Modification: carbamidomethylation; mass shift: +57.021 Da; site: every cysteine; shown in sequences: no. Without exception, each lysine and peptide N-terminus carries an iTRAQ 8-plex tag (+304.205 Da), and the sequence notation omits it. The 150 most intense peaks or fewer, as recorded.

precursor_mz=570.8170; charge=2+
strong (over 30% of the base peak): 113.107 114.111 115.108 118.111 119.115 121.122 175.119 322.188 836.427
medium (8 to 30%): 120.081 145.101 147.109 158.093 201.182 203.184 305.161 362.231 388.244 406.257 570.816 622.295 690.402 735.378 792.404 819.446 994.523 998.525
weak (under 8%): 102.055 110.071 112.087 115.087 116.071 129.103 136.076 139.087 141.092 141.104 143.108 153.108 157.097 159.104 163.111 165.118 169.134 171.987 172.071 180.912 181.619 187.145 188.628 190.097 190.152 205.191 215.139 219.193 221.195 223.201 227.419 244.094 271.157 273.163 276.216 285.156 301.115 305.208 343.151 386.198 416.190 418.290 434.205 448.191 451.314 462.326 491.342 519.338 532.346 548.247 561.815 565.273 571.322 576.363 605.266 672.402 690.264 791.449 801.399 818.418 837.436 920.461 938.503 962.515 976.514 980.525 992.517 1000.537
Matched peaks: 119.115 -> reporter, 114.111 -> reporter, 113.107 -> reporter, 121.122 -> reporter, 115.108 -> reporter, 118.111 -> reporter, 175.119 -> y1, 322.188 -> y2, 622.295 -> y5, 735.378 -> y6, 570.816 -> precursor++, 158.093 -> y1-NH3, 690.402 -> b4, 305.161 -> y2-NH3, 406.257 -> b1, 819.446 -> b5, 301.115 -> internal-GNE, 576.363 -> b3, 112.087 -> R-NH3 immonium, 561.815 -> precursor-H2O++, 519.338 -> b2, 102.055 -> E immonium, 605.266 -> y5-NH3, 565.273 -> y4, 791.449 -> a5, 285.156 -> internal-LGN, 548.247 -> y4-NH3, 672.402 -> b4-H2O, 571.322 -> precursor++ M+1, 491.342 -> a2, 434.205 -> y3-NH3
Proposed peptide: TLGNEFR (0.98)
Elemental formula: C43[13C]7H81N14[15N]O15
Precursor mass error: -4.1 ppm
Intensity explained: 63%
From protein: EEF1A lysine methyltransferase 1 (EEF1AKMT1, A0A452F5U2)
Taxon: Capra hircus
Neutral mass: 1139.619 Da
Stretches of unproven order: none

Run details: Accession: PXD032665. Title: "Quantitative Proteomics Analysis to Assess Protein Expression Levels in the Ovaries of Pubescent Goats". This sample is of Capra hircus origin. Conditions of this sample: strain: Anhui white goat; material: ovary; itraq mix: prepubertal and pubertal ovaries. Proteins were digested with trypsin. Acquisition was done on Q Exactive HF.